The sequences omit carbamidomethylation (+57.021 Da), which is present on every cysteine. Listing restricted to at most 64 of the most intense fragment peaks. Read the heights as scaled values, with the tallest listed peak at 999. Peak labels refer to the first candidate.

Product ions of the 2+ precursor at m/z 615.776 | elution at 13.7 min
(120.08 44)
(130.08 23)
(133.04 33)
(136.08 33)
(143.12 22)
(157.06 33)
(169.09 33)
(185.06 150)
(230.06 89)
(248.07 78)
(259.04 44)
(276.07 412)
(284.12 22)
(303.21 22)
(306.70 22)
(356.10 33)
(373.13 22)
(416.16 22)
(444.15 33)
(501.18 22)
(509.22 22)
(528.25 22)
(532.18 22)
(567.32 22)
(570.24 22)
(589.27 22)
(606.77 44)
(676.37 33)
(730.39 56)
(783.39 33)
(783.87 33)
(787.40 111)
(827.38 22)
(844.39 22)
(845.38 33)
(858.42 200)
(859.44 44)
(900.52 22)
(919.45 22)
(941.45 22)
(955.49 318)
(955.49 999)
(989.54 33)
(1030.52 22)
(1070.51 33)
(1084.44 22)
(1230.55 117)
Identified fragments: 303.21 is y3 +GVK; 567.32 is y5 +YT; 730.39 is y6 +Y; 787.40 is y7 +G; 858.42 is y8 +A; 955.49 is y9 +P; 1070.51 is y10 +D; 276.07 is b2 +CD; 444.15 is b4 +PA; 501.18 is b5 +G; 1084.44 is b10; 133.04 is a1; 248.07 is a2; 416.16 is a4; 606.77 is precursor-H2O++; 1230.55 is precursor; 284.12 is int DPA; 136.08 is Imm-Y
Top hit: CDPAGYYTGVK (confidence 99%)
Modifications: only the fixed ones; Chemical formula: C54H79N13O18S; Explained intensity: 45%; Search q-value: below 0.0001; Precursor neutral mass: 1229.537 Da; Residues the ladder does not order: Y7-T8, G9-V10

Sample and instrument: Experimental condition: organism: Schwanniomyces etchellsii; strain: CECT 11406; material: yeast cells. The peptides come from proteins digested with trypsin. The data come from TripleTOF 6600+.